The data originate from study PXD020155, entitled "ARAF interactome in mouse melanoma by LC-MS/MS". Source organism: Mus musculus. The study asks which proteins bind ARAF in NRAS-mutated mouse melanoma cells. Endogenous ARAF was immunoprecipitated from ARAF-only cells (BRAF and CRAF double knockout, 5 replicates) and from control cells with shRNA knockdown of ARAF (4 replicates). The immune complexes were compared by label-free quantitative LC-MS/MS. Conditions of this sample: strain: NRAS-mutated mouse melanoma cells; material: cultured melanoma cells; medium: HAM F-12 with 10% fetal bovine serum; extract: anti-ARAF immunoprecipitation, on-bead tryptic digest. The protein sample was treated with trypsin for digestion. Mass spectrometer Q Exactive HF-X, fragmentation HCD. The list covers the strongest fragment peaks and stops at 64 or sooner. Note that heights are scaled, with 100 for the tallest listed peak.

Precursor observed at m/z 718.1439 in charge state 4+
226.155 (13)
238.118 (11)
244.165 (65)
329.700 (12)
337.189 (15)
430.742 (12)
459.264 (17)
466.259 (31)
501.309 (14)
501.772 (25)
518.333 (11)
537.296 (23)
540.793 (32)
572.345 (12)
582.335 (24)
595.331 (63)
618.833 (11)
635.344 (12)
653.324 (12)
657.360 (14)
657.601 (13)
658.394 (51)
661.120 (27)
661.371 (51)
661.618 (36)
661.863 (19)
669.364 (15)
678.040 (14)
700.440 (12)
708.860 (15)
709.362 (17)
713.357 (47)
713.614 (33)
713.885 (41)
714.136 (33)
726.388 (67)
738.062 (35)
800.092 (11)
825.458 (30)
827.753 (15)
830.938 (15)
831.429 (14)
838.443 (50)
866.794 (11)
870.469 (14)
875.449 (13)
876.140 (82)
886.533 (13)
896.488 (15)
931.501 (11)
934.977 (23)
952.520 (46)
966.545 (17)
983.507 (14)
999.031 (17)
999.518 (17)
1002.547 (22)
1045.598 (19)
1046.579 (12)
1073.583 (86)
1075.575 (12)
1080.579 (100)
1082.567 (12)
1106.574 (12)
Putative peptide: IDNRPLEKPYIREEDKSKPGFLPK
P(correct): 0.90
Explained intensity: 39% | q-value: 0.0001 | Protein match: Protein PRRC2C (Prrc2c, Q3TLH4) | Protein positions: 1286-1309
Fragment assignments: y2-H2O (226.16), y2 (244.17), y6++ (329.70), y9++ (501.31), y16+++ (635.34), y6 (658.39), y22++++ (661.12), b11-H2O++ (661.37), b11-NH3++ (661.86), y17+++ (678.04), parent-NH3++++ (713.89), parent-NH3++++ isotope (714.14), b18+++ (738.06), b7 (838.44), b22+++ (876.14), b15++ (934.98), y16++ (952.52), b8 (966.55), b16++ (999.03), b9-NH3 (1046.58), b18++ (1106.57)